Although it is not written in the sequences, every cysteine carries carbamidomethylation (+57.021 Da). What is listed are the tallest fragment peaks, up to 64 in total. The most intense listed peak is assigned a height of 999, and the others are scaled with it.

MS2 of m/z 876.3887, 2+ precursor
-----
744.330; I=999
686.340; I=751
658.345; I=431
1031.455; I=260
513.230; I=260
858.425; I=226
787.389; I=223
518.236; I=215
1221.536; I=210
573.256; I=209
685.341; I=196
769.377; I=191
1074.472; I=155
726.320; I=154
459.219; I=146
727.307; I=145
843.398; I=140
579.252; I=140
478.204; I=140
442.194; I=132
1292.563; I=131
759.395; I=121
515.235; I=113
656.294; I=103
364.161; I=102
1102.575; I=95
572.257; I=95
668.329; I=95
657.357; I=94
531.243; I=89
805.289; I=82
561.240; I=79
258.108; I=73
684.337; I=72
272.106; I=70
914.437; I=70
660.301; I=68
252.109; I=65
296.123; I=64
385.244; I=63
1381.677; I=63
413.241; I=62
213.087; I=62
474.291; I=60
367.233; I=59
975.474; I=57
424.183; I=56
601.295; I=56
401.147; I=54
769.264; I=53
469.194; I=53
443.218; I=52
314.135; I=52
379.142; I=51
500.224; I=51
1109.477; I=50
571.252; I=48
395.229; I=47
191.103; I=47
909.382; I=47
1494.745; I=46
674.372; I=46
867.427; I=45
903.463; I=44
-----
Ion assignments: b(2)-H2O = 213.087, b(3)-H2O = 314.135, internal-PEH = 364.161, internal-AFC = 379.142, b(4)-H2O = 442.194, internal-PEHN = 478.204, y(4)-H2O = 500.224, b(5)-H2O = 513.230, y(4) = 518.236, b(5) = 531.243, internal-PEHNT = 579.252, b(6)-H2O = 660.301, y(6)-H2O = 726.320, y(6)-NH3 = 727.307, y(6) = 744.330, y(7) = 843.398, b(8) = 909.382, y(8) = 914.437, y(9) = 1074.472, y(10) = 1221.536, y(11) = 1292.563
Potential peptides:
1) ETTQAFCAVPEHNTF, probability 99%
Mods: only the fixed ones
Molecular formula: C76H110N20O26S
Calculated monoisotopic mass: 1750.7621 Da
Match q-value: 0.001
Source protein: methionine--tRNA ligase (SMACR_05195, A0A8S8ZUZ7)
Position in protein: 134-148
Neutral mass: 1750.763 Da

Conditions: Taxon: Sordaria macrospora. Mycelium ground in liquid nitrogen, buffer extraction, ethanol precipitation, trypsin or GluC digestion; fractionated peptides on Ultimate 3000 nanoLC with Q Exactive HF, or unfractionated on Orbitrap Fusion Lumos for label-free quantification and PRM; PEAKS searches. Sample conditions: strain: R19027 (wild type); genotype: wild type; genome: PRJNA391581; material: mycelium; time: 7 days; medium: BMM liquid medium; method: trypsin digestion, pH 8. The proteins were cleaved with trypsin.